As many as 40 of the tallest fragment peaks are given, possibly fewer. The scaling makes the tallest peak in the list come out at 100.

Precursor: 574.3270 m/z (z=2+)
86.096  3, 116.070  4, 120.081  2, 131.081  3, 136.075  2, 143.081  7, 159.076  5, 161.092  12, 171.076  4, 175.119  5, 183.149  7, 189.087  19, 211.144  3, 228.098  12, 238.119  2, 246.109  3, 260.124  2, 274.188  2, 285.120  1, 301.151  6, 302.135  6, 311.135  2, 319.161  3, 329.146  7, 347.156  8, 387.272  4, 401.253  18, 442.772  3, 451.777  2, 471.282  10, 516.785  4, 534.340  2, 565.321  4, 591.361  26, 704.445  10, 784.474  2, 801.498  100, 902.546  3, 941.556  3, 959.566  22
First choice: STGTPIGFIVR - 99%
Modifications: none | Molecular formula: C52H86N14O15 | Calculated mass: 1146.6397 Da | Error: -0.2 ppm | Backbone bonds with an ion: 9 of 10 | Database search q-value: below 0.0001 | Protein match: Chorismate synthase (aroC, A0AAD1F7M8) | Position in protein: 75-85 | Organism: Prevotella intermedia | Measured neutral mass: 1146.639 Da | Order not shown by the fragments: S1-T2
Peak assignments: 175.119 [y(1) +R], 274.188 [y(2) +V], 387.272 [y(3) +I], 534.340 [y(4) +F], 591.361 [y(5) +G], 704.445 [y(6) +I], 801.498 [y(7) +P], 401.253 [y(7)++], 902.546 [y(8) +T], 451.777 [y(8)++], 959.566 [y(9) +G], 189.087 [b(2) +ST], 246.109 [b(3) +G], 347.156 [b(4) +T], 784.474 [y(7)-NH3], 442.772 [y(8)-H2O++], 941.556 [y(9)-H2O], 471.282 [y(9)-H2O++], 171.076 [b(2)-H2O], 228.098 [b(3)-H2O], 329.146 [b(4)-H2O], 161.092 [a(2)], 319.161 [a(4)], 565.321 [p-H2O++], 131.081 [TG-CO internal], 159.076 [TG internal], 183.149 [PI-CO internal], 211.144 [PI internal], 260.124 [TGT internal], 86.096 [imm L/I], 120.081 [imm F]

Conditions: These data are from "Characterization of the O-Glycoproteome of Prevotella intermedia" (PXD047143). The biological source of the sample is Prevotella intermedia ATCC 25611 = DSM 20706. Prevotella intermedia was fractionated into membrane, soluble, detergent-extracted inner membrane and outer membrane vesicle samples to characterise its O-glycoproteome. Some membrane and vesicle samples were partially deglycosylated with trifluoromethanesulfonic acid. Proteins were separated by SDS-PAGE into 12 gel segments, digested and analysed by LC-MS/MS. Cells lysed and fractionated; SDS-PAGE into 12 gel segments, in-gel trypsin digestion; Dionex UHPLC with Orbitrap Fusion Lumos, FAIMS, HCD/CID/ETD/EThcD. Sample conditions: strain: ATCC 25611. Cleaved with trypsin. The instrument used was Orbitrap Fusion Lumos.